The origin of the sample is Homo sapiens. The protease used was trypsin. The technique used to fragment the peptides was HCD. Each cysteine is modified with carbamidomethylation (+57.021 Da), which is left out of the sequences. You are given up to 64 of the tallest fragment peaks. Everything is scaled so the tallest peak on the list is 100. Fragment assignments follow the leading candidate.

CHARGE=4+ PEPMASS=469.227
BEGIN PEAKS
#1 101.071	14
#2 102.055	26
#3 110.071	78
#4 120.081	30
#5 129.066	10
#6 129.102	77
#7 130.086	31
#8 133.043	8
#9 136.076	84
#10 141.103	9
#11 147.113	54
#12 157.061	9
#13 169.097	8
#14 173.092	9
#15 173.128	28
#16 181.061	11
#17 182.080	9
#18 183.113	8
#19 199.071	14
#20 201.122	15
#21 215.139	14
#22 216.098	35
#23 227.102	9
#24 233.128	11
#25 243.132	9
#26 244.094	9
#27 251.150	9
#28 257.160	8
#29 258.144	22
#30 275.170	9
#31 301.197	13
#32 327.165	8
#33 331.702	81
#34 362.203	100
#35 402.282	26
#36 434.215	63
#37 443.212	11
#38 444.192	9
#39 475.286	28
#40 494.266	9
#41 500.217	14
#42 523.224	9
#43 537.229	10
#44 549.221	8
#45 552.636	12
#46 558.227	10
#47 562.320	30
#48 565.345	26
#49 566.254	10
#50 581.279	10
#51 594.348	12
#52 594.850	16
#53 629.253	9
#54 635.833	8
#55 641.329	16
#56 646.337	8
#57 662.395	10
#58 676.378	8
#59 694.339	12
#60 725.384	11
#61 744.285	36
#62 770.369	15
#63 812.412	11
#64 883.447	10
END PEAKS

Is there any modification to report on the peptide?
Modifications to report: none.

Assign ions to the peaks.
147.113 y1 +K | 275.170 y2 +Q | 362.203 y3 +S | 475.286 y4 +I | 562.320 y5 +S | 725.384 y6 +Y | 812.412 y7 +S | 883.447 y8 +A | 635.833 y11 2+ +HIH | 244.094 b2 +NE | 129.102 y1-H2O | 130.086 y1-NH3 | 257.160 y2-H2O | 258.144 y2-NH3 | 173.092 y3-NH3 2+ | 523.224 b9-NH3 2+ | 566.254 b10-H2O 2+ | 216.098 a2 | 173.128 int(SL-CO) | 183.113 int(SL-H2O) | 201.122 int(SL) | 251.150 int(LH) | 101.071 Imm-Q | 102.055 Imm-E | 110.071 Imm-H | 133.043 Imm-C(cam) | 136.076 Imm-Y

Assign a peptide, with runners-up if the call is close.
NECSLHIHASYSISQK 0.99

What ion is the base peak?
At m/z 362.203: y3, corresponding to the last 3 residues (SQK), charge 1+.

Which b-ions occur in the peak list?
b2.

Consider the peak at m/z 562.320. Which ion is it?
The peak at m/z 562.320 belongs to y5, i.e. the last 5 residues (SISQK), charge 1+.